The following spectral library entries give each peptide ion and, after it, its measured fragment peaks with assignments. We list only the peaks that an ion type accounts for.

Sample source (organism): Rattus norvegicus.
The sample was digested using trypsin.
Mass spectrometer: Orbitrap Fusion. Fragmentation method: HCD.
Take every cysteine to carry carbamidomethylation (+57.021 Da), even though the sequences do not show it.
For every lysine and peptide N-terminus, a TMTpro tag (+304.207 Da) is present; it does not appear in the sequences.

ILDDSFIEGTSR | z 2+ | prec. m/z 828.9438
120.081  46 (imm F)
158.093  21 (y1-NH3)
175.119  55 (y1)
245.124  15 (y2-NH3)
305.215  49 (whole tag)
390.304  47 (a1)
403.194  14 (y4-NH3)
418.299  61 (b1)
420.220  71 (y4)
531.383  14 (b2)
646.409  16 (b3)
761.437  20 (b4)
848.467  23 (b5)
896.447  100 (y8)
995.536  24 (b6)
1011.473  70 (y9)
1126.499  18 (y10)
1239.584  34 (y11)
How sure: confident